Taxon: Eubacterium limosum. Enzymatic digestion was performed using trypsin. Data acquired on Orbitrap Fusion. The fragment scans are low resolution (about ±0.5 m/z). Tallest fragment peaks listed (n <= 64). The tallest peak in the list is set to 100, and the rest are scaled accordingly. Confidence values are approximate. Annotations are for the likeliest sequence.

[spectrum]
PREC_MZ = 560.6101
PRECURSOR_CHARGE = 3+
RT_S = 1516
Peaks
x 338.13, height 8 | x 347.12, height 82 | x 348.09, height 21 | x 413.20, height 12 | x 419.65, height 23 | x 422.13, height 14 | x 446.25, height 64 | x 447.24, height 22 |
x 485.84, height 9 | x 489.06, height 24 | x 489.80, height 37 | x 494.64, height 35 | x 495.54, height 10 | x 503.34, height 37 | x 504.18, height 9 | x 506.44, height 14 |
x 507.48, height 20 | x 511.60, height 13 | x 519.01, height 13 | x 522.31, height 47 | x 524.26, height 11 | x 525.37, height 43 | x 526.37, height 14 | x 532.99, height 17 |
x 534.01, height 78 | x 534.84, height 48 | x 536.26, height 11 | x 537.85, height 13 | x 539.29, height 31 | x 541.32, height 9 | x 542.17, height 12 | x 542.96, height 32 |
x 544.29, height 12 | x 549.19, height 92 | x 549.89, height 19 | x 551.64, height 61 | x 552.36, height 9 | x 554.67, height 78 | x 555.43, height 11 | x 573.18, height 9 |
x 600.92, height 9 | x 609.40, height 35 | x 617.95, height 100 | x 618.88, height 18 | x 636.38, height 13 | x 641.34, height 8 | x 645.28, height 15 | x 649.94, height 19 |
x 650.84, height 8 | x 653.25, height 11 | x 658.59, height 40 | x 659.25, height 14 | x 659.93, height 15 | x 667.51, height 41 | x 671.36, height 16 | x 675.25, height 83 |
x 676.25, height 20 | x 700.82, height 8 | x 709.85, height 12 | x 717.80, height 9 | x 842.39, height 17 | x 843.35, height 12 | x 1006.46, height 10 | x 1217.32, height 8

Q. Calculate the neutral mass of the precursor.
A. The m/z less the proton mass (1.00728), all multiplied by 3, is 1678.808 Da.

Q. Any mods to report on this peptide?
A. No.

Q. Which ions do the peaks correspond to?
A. y3 = 347.12; y4 = 446.25; y6 = 675.25; y6++ = 338.13; y7++ = 419.65; y14+++ = 506.44; b6 = 671.36; b8 = 842.39; b8++ = 422.13; b9++ = 503.34; b11++ = 617.95; b12++ = 667.51; b13++ = 717.80; y5-NH3 = 544.29; b6-H2O = 653.25; parent-H2O+++ = 554.67; y4 13C = 447.24; y6 13C = 676.25

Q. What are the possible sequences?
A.
1. YVHLGTGNYNDVTAR	very high

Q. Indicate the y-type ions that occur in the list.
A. y3, y4, y6, y7 and y14.

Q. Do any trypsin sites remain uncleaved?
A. Count: 0.

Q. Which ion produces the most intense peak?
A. The peak at m/z 617.95 is the ion b11++, which here means the first 11 residues (YVHLGTGNYND), charge 2+.

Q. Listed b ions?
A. b6, b8, b9, b11, b12 and b13.